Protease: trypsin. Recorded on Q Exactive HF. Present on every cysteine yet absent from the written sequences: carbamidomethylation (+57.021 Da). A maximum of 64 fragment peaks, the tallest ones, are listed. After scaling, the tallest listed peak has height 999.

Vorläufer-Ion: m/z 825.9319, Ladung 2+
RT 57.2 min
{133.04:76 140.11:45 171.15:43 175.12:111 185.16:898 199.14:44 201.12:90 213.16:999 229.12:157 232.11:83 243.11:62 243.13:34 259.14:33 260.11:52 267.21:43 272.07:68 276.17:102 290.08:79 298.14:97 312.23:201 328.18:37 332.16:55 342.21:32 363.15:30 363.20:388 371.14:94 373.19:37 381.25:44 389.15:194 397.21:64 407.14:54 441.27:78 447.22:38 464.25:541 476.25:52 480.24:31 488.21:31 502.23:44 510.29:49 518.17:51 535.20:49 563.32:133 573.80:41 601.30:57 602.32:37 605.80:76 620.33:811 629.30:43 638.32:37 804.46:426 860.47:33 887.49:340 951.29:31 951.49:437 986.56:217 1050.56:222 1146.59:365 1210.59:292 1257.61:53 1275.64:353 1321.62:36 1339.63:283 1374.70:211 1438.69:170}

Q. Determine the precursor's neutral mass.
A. 1649.849 Da, from (m/z − 1.00728) × 2.

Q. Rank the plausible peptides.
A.
1) LVVECVM[Oxidation]K[Propionyl]GVTSTR [90%]

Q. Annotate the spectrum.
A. 175.12 = y1 | 276.17 = y2 | 363.20 = y3 | 464.25 = y4 | 563.32 = y5 | 620.33 = y6 | 804.46 = y7 | 951.49 = y8 | 476.25 = y8(2+) | 1050.56 = y9 | 1210.59 = y10 | 605.80 = y10(2+) | 1339.63 = y11 | 1438.69 = y12 | 213.16 = b2 | 312.23 = b3 | 441.27 = b4 | 601.30 = b5 | 259.14 = y2-NH3 | 447.22 = y4-NH3 | 887.49 = y8-CH4SO | 986.56 = y9-CH4SO | 1146.59 = y10-CH4SO | 573.80 = y10-CH4SO(2+) | 1275.64 = y11-CH4SO | 1321.62 = y11-H2O | 1374.70 = y12-CH4SO | 185.16 = a2 | 171.15 = int(VV-CO) | 199.14 = int(VV) | 201.12 = int(VT) | 229.12 = int(VE) | 232.11 = int(CV-CO) | 260.11 = int(CV) | 272.07 = int(EC-H2O) | 290.08 = int(EC) | 328.18 = int(VVE) | 332.16 = int(M[Oxidation]K[Propionyl]) | 371.14 = int(VEC-H2O) | 389.15 = int(VEC) | 407.14 = int(CVM[Oxidation]) | 488.21 = int(VVEC) | 133.04 = Imm-C(cam)

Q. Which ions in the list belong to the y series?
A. y1, y2, y3, y4, y5, y6, y7, y8, y9, y10, y11 and y12.